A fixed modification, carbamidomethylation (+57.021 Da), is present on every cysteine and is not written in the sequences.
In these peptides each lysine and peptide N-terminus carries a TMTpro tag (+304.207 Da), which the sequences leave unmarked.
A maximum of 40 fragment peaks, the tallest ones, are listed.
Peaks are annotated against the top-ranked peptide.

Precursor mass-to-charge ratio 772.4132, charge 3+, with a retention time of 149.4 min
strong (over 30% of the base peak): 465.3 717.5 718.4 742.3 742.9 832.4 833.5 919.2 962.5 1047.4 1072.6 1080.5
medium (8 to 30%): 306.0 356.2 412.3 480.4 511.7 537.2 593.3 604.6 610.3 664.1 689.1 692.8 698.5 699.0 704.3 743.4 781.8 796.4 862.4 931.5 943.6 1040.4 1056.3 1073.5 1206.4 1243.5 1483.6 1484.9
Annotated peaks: 742.9 -> b10(2+), 717.5 -> b3, 1072.6 -> b6, 832.4 -> y8, 718.4 -> b3 iso1, 833.5 -> y8 iso1, 962.5 -> b15(2+), 1047.4 -> b17-18(2+), 862.4 -> b13(2+), 692.8 -> b9(2+), 1243.5 -> y12, 593.3 -> y5, 943.6 -> b5, 1056.3 -> b17(2+), 931.5 -> y9, 1073.5 -> b6 iso1
Putative peptide: IWIPEEPSQVPAALSSTW 99%
Modifications: only the fixed ones | Calculated monoisotopic mass: 2314.2170 Da | Order taken from the database: I1-I3, P4-E5, P7-Q9, P11-A13, L14-S15, S16-T17

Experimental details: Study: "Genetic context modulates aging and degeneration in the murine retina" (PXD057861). Source species: Mus musculus. Recorded for this sample: material: retina; mixed conditions: nine mouse strains at 4, 12 and 18 months, both sexes, plus pooled carrier channel. Proteins were proteolysed with trypsin. Mass spectrometer Orbitrap Eclipse, fragmentation CID. Fragment tolerance: 0.5 m/z.